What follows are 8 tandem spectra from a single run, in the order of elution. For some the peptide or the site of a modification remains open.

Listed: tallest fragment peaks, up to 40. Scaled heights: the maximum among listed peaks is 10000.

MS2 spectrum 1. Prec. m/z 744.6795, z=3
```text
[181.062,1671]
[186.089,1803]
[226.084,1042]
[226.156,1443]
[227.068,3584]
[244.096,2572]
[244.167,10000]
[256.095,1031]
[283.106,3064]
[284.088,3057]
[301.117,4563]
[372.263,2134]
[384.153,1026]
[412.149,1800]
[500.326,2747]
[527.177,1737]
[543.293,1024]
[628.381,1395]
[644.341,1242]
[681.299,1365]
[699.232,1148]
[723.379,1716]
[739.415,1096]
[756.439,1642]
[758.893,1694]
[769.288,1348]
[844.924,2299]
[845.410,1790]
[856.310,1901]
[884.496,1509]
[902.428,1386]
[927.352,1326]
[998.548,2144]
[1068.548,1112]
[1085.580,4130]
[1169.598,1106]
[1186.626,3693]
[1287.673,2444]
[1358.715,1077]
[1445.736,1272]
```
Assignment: QN(+0.98)GQDGDASATTSNQQQGAKPK
Match confidence: 95%
PTMs: deamidation on N2
Mass error: +5.2 ppm
Cleavages seen: 17 of 21
From protein: Y-box protein (BYB, Q6F6B1)
Labelled peaks:
```text
[181.062,1671] = unassigned
[186.089,1803] = int(GQ)
[226.084,1042] = b2-H2O
[226.156,1443] = y2-H2O
[227.068,3584] = b2-NH3
[244.096,2572] = b2
[244.167,10000] = y2
[256.095,1031] = unassigned
[283.106,3064] = b3-H2O
[284.088,3057] = b3-NH3
[301.117,4563] = b3
[372.263,2134] = y3
[384.153,1026] = unassigned
[412.149,1800] = b4-NH3
[500.326,2747] = y5
[527.177,1737] = b5-NH3
[543.293,1024] = y10++
[628.381,1395] = y6
[644.341,1242] = y12++
[681.299,1365] = unassigned
[699.232,1148] = b7-NH3
[723.379,1716] = y14++
[739.415,1096] = y7-NH3
[756.439,1642] = y7
[758.893,1694] = y15++
[769.288,1348] = b8-H2O
[844.924,2299] = y17++
[845.410,1790] = unassigned
[856.310,1901] = b9-H2O
[884.496,1509] = y8
[902.428,1386] = y18++
[927.352,1326] = b10-H2O
[998.548,2144] = y9
[1068.548,1112] = y10-NH3
[1085.580,4130] = y10
[1169.598,1106] = y11-NH3
[1186.626,3693] = y11
[1287.673,2444] = y12
[1358.715,1077] = y13
[1445.736,1272] = y14
```

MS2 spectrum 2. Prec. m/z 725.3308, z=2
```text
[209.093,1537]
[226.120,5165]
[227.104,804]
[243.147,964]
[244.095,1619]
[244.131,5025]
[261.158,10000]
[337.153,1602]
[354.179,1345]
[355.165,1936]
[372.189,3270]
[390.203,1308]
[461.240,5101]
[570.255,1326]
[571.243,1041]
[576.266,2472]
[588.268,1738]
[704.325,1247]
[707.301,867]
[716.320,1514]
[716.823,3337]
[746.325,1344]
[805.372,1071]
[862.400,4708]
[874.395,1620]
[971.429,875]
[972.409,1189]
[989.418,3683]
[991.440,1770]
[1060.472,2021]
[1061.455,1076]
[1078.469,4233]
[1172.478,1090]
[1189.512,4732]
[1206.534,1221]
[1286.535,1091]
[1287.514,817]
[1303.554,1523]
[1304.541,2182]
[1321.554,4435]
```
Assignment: KDQSEGTQDAENK
Match confidence: 99%
PTMs: none
Mass error: +6.3 ppm
Cleavages seen: 12 of 12
From protein: Heat shock protein 20.8 (Hsp20.8A, Q9GN07)
Termini: one end was not made by the enzyme
Labelled peaks:
```text
[209.093,1537] = unassigned
[226.120,5165] = b2-H2O
[227.104,804] = b2-NH3
[243.147,964] = y2-H2O
[244.095,1619] = int(DQ)
[244.131,5025] = b2
[261.158,10000] = y2
[337.153,1602] = unassigned
[354.179,1345] = b3-H2O
[355.165,1936] = b3-NH3
[372.189,3270] = b3
[390.203,1308] = y3
[461.240,5101] = y4
[570.255,1326] = b5-H2O
[571.243,1041] = b5-NH3
[576.266,2472] = y5
[588.268,1738] = b5
[704.325,1247] = y6
[707.301,867] = unassigned
[716.320,1514] = prec-H2O++
[716.823,3337] = prec-NH3++
[746.325,1344] = b7
[805.372,1071] = y7
[862.400,4708] = y8
[874.395,1620] = b8
[971.429,875] = b9-H2O
[972.409,1189] = b9-NH3
[989.418,3683] = b9
[991.440,1770] = y9
[1060.472,2021] = b10
[1061.455,1076] = y10-NH3
[1078.469,4233] = y10
[1172.478,1090] = b11-NH3
[1189.512,4732] = b11
[1206.534,1221] = y11
[1286.535,1091] = b12-NH3
[1287.514,817] = unassigned
[1303.554,1523] = b12
[1304.541,2182] = y12-NH3
[1321.554,4435] = y12
```

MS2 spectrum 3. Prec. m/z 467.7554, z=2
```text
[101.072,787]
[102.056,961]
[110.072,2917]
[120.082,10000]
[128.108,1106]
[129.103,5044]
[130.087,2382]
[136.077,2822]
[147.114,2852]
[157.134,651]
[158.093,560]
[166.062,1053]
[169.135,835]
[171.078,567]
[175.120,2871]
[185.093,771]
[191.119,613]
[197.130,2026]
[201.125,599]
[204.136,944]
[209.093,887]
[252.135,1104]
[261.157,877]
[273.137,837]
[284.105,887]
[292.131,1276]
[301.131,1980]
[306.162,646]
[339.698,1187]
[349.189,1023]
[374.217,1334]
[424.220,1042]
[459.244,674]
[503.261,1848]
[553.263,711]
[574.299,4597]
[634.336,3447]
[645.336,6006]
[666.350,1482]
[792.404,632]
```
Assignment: (+26.02)-NKLEYGGK
Match confidence: 90%
PTMs: an acetaldehyde adduct on the N-terminus
Mass error: +4.6 ppm
Cleavages seen: 6 of 7
Labelled peaks:
```text
[101.072,787] = unassigned
[102.056,961] = E immonium
[110.072,2917] = unassigned
[120.082,10000] = unassigned
[128.108,1106] = unassigned
[129.103,5044] = y1-H2O
[130.087,2382] = y1-NH3
[136.077,2822] = Y immonium
[147.114,2852] = y1
[157.134,651] = unassigned
[158.093,560] = unassigned
[166.062,1053] = unassigned
[169.135,835] = unassigned
[171.078,567] = unassigned
[175.120,2871] = unassigned
[185.093,771] = unassigned
[191.119,613] = unassigned
[197.130,2026] = unassigned
[201.125,599] = unassigned
[204.136,944] = y2
[209.093,887] = unassigned
[252.135,1104] = b2-NH3
[261.157,877] = y3
[273.137,837] = unassigned
[284.105,887] = unassigned
[292.131,1276] = unassigned
[301.131,1980] = unassigned
[306.162,646] = unassigned
[339.698,1187] = unassigned
[349.189,1023] = unassigned
[374.217,1334] = unassigned
[424.220,1042] = y4
[459.244,674] = prec-NH3++
[503.261,1848] = unassigned
[553.263,711] = y5
[574.299,4597] = unassigned
[634.336,3447] = unassigned
[645.336,6006] = unassigned
[666.350,1482] = y6
[792.404,632] = unassigned
```

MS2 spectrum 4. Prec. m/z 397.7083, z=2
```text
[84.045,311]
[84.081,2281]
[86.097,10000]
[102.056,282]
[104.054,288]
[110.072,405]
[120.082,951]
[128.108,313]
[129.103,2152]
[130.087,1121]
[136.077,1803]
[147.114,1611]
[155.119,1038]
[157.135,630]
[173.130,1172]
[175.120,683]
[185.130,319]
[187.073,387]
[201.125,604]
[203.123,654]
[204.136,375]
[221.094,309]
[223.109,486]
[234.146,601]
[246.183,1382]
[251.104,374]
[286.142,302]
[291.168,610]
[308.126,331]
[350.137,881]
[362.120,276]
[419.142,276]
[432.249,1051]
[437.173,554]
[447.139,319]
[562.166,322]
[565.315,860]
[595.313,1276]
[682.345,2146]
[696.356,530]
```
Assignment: none found

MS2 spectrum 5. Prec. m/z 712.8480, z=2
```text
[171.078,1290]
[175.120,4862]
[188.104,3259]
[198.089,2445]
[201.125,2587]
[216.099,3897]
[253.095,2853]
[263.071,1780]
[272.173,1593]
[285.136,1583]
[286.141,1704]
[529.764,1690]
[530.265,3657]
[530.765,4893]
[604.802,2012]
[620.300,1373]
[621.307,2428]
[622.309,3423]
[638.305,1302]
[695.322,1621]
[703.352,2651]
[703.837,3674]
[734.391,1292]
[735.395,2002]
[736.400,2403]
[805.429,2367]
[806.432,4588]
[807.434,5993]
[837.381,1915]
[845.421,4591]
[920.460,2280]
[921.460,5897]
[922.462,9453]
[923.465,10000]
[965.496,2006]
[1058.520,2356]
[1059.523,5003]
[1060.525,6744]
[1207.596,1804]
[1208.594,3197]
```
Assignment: DLTEKQEEFER as its M+1 isotope
Match confidence: 30%
Lower-ranked matches: M(+15.99)AMRGAGVAGSGTSR (20%)
Labelled peaks (top candidate):
```text
[171.078,1290] = unassigned
[175.120,4862] = y1
[188.104,3259] = unassigned
[198.089,2445] = unassigned
[201.125,2587] = a2
[216.099,3897] = unassigned
[253.095,2853] = unassigned
[263.071,1780] = unassigned
[272.173,1593] = unassigned
[285.136,1583] = unassigned
[286.141,1704] = unassigned
[529.764,1690] = unassigned
[530.265,3657] = unassigned
[530.765,4893] = unassigned
[604.802,2012] = unassigned
[620.300,1373] = unassigned
[621.307,2428] = unassigned
[622.309,3423] = unassigned
[638.305,1302] = unassigned
[695.322,1621] = unassigned
[703.352,2651] = unassigned
[703.837,3674] = prec-NH3++
[734.391,1292] = unassigned
[735.395,2002] = unassigned
[736.400,2403] = unassigned
[805.429,2367] = unassigned
[806.432,4588] = unassigned
[807.434,5993] = unassigned
[837.381,1915] = y6
[845.421,4591] = unassigned
[920.460,2280] = unassigned
[921.460,5897] = unassigned
[922.462,9453] = unassigned
[923.465,10000] = unassigned
[965.496,2006] = unassigned
[1058.520,2356] = unassigned
[1059.523,5003] = unassigned
[1060.525,6744] = unassigned
[1207.596,1804] = unassigned
[1208.594,3197] = unassigned
```

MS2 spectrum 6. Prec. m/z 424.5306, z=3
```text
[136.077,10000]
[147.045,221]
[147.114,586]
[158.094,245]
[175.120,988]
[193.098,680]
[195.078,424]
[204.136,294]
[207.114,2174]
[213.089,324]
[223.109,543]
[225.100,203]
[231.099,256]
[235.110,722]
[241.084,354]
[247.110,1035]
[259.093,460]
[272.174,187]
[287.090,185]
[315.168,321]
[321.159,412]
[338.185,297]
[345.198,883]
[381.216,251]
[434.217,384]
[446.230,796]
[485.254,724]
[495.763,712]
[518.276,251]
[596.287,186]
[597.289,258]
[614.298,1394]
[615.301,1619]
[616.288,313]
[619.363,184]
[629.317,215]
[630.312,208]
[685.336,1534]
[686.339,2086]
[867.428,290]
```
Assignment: EEFGYQHSFK
Match confidence: 45%
Labelled peaks:
```text
[136.077,10000] = Y immonium
[147.045,221] = unassigned
[147.114,586] = y1
[158.094,245] = unassigned
[175.120,988] = unassigned
[193.098,680] = unassigned
[195.078,424] = unassigned
[204.136,294] = unassigned
[207.114,2174] = unassigned
[213.089,324] = unassigned
[223.109,543] = unassigned
[225.100,203] = unassigned
[231.099,256] = a2
[235.110,722] = unassigned
[241.084,354] = b2-H2O
[247.110,1035] = unassigned
[259.093,460] = b2
[272.174,187] = unassigned
[287.090,185] = unassigned
[315.168,321] = unassigned
[321.159,412] = unassigned
[338.185,297] = unassigned
[345.198,883] = unassigned
[381.216,251] = y3
[434.217,384] = unassigned
[446.230,796] = unassigned
[485.254,724] = unassigned
[495.763,712] = unassigned
[518.276,251] = y4
[596.287,186] = unassigned
[597.289,258] = unassigned
[614.298,1394] = unassigned
[615.301,1619] = unassigned
[616.288,313] = unassigned
[619.363,184] = unassigned
[629.317,215] = y5-NH3
[630.312,208] = unassigned
[685.336,1534] = unassigned
[686.339,2086] = unassigned
[867.428,290] = unassigned
```

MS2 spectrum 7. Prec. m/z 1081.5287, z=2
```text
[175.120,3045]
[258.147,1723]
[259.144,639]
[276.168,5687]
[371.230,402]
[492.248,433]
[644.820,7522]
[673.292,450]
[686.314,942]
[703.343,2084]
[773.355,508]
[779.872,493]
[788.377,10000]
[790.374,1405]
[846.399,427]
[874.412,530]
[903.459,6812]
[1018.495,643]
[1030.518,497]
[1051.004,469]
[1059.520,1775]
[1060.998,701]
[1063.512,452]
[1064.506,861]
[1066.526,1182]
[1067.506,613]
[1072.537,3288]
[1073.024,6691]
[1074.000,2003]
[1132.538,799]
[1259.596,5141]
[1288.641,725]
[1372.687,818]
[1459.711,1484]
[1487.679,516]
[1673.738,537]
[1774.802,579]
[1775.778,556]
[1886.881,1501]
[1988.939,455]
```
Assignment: SGILTDATDRNDLSPNSETR
Match confidence: 99%
PTMs: none
Mass error: +8.4 ppm
Cleavages seen: 12 of 19
Termini: one end was not made by the enzyme
Labelled peaks:
```text
[175.120,3045] = y1
[258.147,1723] = b3
[259.144,639] = y2-NH3
[276.168,5687] = y2
[371.230,402] = b4
[492.248,433] = y4
[644.820,7522] = y11++
[673.292,450] = unassigned
[686.314,942] = y6-NH3
[703.343,2084] = y6
[773.355,508] = y7-NH3
[779.872,493] = unassigned
[788.377,10000] = y14++
[790.374,1405] = y7
[846.399,427] = unassigned
[874.412,530] = unassigned
[903.459,6812] = y8
[1018.495,643] = y9
[1030.518,497] = b10
[1051.004,469] = unassigned
[1059.520,1775] = unassigned
[1060.998,701] = unassigned
[1063.512,452] = unassigned
[1064.506,861] = unassigned
[1066.526,1182] = unassigned
[1067.506,613] = unassigned
[1072.537,3288] = unassigned
[1073.024,6691] = unassigned
[1074.000,2003] = unassigned
[1132.538,799] = y10
[1259.596,5141] = b12
[1288.641,725] = y11
[1372.687,818] = b13
[1459.711,1484] = b14
[1487.679,516] = y13-NH3
[1673.738,537] = y15-NH3
[1774.802,579] = y16-NH3
[1775.778,556] = unassigned
[1886.881,1501] = b18
[1988.939,455] = unassigned
```

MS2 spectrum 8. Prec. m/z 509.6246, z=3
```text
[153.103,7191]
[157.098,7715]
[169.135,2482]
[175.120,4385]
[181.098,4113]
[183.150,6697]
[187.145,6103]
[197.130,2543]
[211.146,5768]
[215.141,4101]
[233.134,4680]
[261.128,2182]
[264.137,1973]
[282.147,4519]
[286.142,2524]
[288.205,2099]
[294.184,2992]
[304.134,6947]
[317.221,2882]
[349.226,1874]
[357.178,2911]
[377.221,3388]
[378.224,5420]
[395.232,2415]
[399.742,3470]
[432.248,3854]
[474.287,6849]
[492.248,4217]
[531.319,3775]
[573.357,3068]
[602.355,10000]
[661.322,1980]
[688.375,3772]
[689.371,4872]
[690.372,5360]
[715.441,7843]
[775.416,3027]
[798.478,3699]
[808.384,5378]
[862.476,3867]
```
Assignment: KPPC(+57.02)IIVNSAGITR as its M+1 isotope
Match confidence: 25%
Labelled peaks:
```text
[153.103,7191] = b3-H2O++
[157.098,7715] = unassigned
[169.135,2482] = unassigned
[175.120,4385] = y1
[181.098,4113] = unassigned
[183.150,6697] = unassigned
[187.145,6103] = unassigned
[197.130,2543] = unassigned
[211.146,5768] = unassigned
[215.141,4101] = unassigned
[233.134,4680] = unassigned
[261.128,2182] = unassigned
[264.137,1973] = unassigned
[282.147,4519] = unassigned
[286.142,2524] = unassigned
[288.205,2099] = unassigned
[294.184,2992] = unassigned
[304.134,6947] = unassigned
[317.221,2882] = unassigned
[349.226,1874] = unassigned
[357.178,2911] = unassigned
[377.221,3388] = unassigned
[378.224,5420] = unassigned
[395.232,2415] = unassigned
[399.742,3470] = unassigned
[432.248,3854] = unassigned
[474.287,6849] = unassigned
[492.248,4217] = unassigned
[531.319,3775] = unassigned
[573.357,3068] = unassigned
[602.355,10000] = unassigned
[661.322,1980] = unassigned
[688.375,3772] = unassigned
[689.371,4872] = unassigned
[690.372,5360] = y13-H2O++
[715.441,7843] = unassigned
[775.416,3027] = unassigned
[798.478,3699] = unassigned
[808.384,5378] = unassigned
[862.476,3867] = unassigned
```

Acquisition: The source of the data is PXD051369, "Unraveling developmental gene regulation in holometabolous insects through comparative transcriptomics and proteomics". The sample material stems from Bombyx mori. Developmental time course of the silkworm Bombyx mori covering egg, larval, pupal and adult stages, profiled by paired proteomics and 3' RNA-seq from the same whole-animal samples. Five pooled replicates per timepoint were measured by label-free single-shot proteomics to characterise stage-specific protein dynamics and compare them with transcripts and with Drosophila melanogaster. Peptides were generated by digestion with trypsin. The peptide ions were fragmented by HCD; the mass spectrometer was Orbitrap Exploris 480.